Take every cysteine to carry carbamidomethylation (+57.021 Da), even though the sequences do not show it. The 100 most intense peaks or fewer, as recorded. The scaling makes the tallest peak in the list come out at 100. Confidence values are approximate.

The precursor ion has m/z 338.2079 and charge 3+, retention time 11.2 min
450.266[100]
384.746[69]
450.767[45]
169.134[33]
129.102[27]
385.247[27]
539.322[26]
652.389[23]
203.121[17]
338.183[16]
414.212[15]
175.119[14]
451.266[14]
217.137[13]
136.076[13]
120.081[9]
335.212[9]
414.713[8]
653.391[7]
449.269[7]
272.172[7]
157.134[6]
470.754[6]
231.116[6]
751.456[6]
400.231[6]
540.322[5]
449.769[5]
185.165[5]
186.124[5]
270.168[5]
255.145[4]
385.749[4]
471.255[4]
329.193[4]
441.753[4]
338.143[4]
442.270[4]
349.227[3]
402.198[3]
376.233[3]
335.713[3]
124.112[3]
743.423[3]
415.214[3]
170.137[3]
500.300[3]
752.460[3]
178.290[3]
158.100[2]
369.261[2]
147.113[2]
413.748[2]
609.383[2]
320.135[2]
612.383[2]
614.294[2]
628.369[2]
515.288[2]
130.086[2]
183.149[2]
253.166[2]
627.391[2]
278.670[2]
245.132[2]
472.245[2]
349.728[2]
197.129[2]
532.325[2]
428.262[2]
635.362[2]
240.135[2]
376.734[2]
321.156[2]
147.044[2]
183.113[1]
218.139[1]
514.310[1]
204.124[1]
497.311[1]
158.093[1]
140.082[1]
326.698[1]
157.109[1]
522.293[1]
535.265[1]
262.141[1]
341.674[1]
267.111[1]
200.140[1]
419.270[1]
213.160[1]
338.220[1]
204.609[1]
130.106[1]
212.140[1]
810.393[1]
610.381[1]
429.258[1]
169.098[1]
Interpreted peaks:
y1	175.119
y2	272.172
y3	400.231
y4 2+	278.670
y5 2+	335.212
y6 2+	384.746
y7 2+	450.266
b2	245.132
y1-H2O	157.109
y1-NH3	158.093
y2-NH3	255.145
y5-NH3	652.389
y5-NH3 2+	326.698
y6-NH3	751.456
y6-NH3 2+	376.233
y7-NH3 2+	441.753
a2	217.137
internal VL-CO	185.165
internal MV-CO	203.121
internal VL	213.160
internal MV	231.116
internal VLR	369.261
internal MVLR	500.300
internal MV-CO isotope	204.124
a2 isotope	218.139
y5 2+ isotope	335.713
y6-NH3 2+ isotope	376.734
y6 2+ isotope	385.247
y6 2+ 2nd isotope	385.749
y7 2+ isotope	450.767
y7 2+ 2nd isotope	451.266
y5-NH3 isotope	653.391
y6-NH3 isotope	752.460
Likeliest peptide: LMVLRQPR, very strong, 99%
Modifications: none | Chemical formula: C44H81N15O10S | Protein match: Cold shock domain-containing protein E1 (Csde1, Q91W50) | Location: 770-777 | Organism: Mus musculus | Order not shown by the fragments: none

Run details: Species of origin: Mus musculus. Sample conditions: material: chromatoid body from testis; genotype: Smg6 germ-cell conditional knockout (Ngn3-Cre); extract: DDX4 immunoprecipitation (chromatoid body isolation). Proteins were cut into peptides with trypsin. Note that the data were acquired on LTQ Orbitrap Elite with HCD fragmentation.